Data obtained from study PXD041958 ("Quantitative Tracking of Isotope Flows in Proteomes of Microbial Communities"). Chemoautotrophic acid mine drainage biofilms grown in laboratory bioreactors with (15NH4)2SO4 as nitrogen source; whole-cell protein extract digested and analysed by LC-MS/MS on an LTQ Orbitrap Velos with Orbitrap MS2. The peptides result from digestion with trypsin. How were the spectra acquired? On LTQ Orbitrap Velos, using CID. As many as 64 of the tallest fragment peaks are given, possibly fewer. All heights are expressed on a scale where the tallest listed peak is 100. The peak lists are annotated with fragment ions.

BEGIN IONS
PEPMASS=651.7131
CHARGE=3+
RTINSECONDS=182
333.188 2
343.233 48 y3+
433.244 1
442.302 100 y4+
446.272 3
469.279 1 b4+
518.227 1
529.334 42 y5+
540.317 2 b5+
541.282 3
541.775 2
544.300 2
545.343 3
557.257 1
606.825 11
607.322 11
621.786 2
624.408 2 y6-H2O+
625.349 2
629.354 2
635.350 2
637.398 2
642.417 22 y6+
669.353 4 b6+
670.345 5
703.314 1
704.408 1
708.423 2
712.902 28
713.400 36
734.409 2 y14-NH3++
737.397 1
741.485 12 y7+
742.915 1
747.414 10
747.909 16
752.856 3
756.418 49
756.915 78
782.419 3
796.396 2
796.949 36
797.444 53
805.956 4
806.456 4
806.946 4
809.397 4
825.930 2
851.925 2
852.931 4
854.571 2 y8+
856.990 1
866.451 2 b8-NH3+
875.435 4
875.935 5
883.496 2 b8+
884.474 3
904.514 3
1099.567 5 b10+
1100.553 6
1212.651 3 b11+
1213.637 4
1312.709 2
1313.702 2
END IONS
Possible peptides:
#1 LQNLAQ[+0.9840]TLSELVLSVPVK (95%)
PTMs: deamidation on Q6 | Chemical formula: C88H153N21O28 | Intensity explained: 37% | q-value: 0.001